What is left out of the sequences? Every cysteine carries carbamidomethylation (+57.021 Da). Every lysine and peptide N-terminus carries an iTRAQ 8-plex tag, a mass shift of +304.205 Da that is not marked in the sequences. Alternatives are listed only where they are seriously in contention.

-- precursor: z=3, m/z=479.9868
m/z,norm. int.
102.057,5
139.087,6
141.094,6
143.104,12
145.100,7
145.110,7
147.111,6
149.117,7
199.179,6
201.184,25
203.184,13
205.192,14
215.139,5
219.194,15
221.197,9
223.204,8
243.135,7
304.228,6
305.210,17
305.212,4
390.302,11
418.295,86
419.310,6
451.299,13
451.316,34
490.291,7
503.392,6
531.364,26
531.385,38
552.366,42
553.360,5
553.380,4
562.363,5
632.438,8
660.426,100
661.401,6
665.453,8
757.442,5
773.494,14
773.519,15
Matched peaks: Imm-E at 102.057, int. LT at 215.139, int. LE at 243.135, whole tag at 305.212, a1 at 390.302, b1 at 418.295, y1 at 451.316, a2 at 503.392, b2 at 531.385, y2 at 552.366, a3 at 632.438, b3 at 660.426, y3 at 665.453, b4 at 773.519
Proposed sequence: LLELLTK
Assignment confidence: possible
Alternative assignments: ILEIITK [possible]
These differ only by I and L, which have the same mass.
Precursor neutral mass: 1436.939 Da

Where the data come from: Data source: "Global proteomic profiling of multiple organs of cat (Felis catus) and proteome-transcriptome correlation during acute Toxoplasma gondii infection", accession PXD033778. Biological source: Felis catus. Sample conditions: time: 7 days post-infection. Cleaved with trypsin. Run on TripleTOF 5600.